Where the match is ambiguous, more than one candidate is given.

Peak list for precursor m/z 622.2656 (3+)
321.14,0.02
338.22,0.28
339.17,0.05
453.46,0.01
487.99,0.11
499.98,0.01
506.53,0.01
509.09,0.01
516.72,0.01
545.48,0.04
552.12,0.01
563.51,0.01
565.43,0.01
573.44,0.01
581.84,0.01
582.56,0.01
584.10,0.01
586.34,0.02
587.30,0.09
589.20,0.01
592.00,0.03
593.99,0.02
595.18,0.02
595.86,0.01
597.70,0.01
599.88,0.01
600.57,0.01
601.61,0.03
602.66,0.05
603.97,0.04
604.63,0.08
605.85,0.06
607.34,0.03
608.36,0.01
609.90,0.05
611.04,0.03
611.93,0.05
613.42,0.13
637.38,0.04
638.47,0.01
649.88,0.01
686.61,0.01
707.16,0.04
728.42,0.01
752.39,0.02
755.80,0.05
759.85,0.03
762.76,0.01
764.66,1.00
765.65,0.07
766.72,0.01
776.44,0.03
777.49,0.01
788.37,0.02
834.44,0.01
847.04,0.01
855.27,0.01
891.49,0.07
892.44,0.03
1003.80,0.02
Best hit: (cam)-SWSSRDDYSRDDYR 0.35; alternatively other 0.65
Measured neutral mass: 1863.775 Da
Assigned peaks:
338.22: y2
487.99: y7++
545.48: y8++
764.66: b12++
776.44: b6
777.49: b6 13C
891.49: b7
892.44: b7 13C

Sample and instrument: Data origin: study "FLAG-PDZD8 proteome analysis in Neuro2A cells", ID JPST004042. Species: Mus musculus. The sample: strain: Neuro2A; material: cells; extract: anti-FLAG immunoprecipitate, SDS-PAGE separated. For digestion, trypsin was used. Acquired on LTQ Orbitrap. The fragment scans are low resolution (about ±0.5 m/z).